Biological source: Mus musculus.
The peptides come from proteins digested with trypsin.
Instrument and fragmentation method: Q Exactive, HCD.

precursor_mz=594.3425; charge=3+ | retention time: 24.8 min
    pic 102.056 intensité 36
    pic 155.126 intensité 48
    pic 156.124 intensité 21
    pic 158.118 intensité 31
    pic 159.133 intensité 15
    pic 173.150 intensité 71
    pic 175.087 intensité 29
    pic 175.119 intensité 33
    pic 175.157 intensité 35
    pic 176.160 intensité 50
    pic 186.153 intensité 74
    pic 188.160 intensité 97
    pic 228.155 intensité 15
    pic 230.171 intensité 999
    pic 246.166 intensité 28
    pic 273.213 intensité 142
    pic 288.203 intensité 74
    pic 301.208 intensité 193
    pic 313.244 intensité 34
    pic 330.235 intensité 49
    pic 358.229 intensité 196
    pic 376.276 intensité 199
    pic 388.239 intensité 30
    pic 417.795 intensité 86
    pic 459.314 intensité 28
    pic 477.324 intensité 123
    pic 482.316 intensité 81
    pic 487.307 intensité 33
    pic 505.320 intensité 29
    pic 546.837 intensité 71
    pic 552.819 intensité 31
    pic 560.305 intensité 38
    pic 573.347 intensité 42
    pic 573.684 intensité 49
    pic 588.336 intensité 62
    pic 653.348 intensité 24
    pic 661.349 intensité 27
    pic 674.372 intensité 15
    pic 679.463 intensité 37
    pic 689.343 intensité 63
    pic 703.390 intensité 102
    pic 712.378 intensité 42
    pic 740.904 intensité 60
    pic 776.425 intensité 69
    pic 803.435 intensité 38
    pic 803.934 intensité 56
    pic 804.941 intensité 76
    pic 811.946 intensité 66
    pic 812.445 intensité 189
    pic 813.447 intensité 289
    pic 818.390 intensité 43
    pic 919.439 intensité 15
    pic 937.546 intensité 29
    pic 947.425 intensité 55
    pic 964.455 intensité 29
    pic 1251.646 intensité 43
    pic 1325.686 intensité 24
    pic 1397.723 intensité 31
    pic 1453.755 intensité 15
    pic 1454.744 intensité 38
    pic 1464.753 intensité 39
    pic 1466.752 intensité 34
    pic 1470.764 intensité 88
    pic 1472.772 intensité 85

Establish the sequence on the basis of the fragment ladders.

The precursor has m/z 594.3425 and charge 3+, which gives a neutral mass of 1780.006 Da.

b series (read from the N-terminus; start 1.007, a proton):
b1 301.208: +300.201 = A with the terminal +229.16
b2 358.229: +57.021 = G
b(n) 560.305: +202.076 = possibly A + M, or D + S, or T + T
b(n) 689.343: +129.038 = E
b(n) 818.390: +129.047 = E
b(n) 947.425: +129.035 = E
From the last b ion to the whole peptide (MH+, less water): 815.58 = residues left unassigned

The steps fix (+229.16)-AG[gap 202.076]EEE[gap 815.58], where a mass stands for residues that they leave open.

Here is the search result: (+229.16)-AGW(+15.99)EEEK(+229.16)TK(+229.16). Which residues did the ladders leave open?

W(+15.99) accounts for the 202.076 gap (calc. 202.074).
K(+229.16)TK(+229.16) accounts for the 815.58 gap (calc. 815.563).
The whole peptide comes to 1779.998 Da, against 1780.006 measured.

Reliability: highly likely, 90%
Peak identities: 102.056 (imm E), 230.171 (intact tag), 273.213 (a1), 301.208 (b1), 330.235 (a2), 358.229 (b2), 376.276 (y1), 417.795 (y3++), 459.314 (y2-H2O), 477.324 (y2), 482.316 (y4++), 546.837 (y5++), 560.305 (b3), 588.336 (prec-H2O+++), 661.349 (a4), 689.343 (b4), 703.390 (y7-H2O++), 740.904 (y8++), 818.390 (b5), 919.439 (a6), 947.425 (b6)